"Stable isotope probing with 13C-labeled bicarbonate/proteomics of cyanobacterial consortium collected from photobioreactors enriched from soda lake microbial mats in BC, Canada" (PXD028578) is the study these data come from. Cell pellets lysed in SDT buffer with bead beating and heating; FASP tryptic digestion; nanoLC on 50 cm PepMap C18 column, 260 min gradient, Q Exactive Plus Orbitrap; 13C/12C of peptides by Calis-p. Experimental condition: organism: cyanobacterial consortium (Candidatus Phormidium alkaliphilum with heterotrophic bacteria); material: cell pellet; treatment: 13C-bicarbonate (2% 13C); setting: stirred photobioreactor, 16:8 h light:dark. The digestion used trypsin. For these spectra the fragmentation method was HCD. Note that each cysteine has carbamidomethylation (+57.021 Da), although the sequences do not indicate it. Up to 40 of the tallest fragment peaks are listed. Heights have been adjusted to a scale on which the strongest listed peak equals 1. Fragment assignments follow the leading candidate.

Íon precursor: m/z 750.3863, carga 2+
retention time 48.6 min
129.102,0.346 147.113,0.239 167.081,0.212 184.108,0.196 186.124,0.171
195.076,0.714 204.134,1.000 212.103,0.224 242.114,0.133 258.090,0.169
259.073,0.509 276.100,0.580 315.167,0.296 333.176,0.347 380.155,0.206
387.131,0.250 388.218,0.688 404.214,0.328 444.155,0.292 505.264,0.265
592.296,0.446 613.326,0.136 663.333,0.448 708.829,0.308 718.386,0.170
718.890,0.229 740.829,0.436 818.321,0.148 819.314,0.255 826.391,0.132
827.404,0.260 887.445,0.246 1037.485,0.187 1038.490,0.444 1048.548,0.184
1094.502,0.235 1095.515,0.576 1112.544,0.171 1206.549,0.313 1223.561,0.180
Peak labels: y4 (388.218), b9-NH3 (1095.515), y1-H2O (129.102), b7 (887.445), y1 (147.113), p-CH4SO++ M+1 (718.890), b9-CH4SO (1048.548), b9 (1112.544), p-CH4SO++ (718.386), y6 (613.326)
Rank 1: M[Oxidation]RLQDVQPQPGSK, probability 90%
PTMs: oxidation on M1 | Elemental formula: C62H106N20O21S | Calculated mass: 1498.7562 Da | Share of listed intensity explained: 24% | Bonds covered: 3 of 12 | Observed mass: 1498.758 Da